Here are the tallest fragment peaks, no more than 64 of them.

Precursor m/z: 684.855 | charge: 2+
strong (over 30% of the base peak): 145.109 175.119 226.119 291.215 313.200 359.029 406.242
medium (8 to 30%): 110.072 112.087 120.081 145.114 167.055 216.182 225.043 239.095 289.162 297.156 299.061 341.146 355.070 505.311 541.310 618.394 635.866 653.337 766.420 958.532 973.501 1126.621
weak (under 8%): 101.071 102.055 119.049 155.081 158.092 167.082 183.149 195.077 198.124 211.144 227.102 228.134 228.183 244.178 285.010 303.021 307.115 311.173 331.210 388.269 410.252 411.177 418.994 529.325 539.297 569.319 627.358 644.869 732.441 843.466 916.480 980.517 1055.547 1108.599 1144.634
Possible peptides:
* [iTRAQ4plex]-VS[Phospho]PENLVDK[iTRAQ4plex], firm, 99%
Modifications: an iTRAQ 4-plex tag on the N-terminus, phosphorylation on S2 and an iTRAQ 4-plex tag on K9
Chemical formula: C51[13C]6H98N13[15N]2O21P
Theoretical neutral mass: 1367.6941 Da
Explained intensity: 47%
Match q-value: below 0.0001
Protein: Nuclear receptor corepressor 1 (Ncor1, Q60974)
Position in protein: 2133-2141
Peak annotations: y1 (291.215); y2 (406.242); y3 (505.311); y4 (618.394); y5 (732.441); y7 (958.532); b1 (244.178); b2 (411.177); y6-H2O (843.466); b2-H3PO4 (313.200); b3-H3PO4 (410.252); b4-H3PO4 (539.297); b5-H3PO4 (653.337); b6-H3PO4 (766.420); b8-H3PO4 (980.517); a1 (216.182); precursor-H3PO4++ (635.866); int(PEN) (341.146); imm. E (102.055); tag ion (145.109)

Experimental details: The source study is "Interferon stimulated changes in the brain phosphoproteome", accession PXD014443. organism=Mus musculus. Proteins were cut into peptides with trypsin. The spectra were recorded on Q Exactive.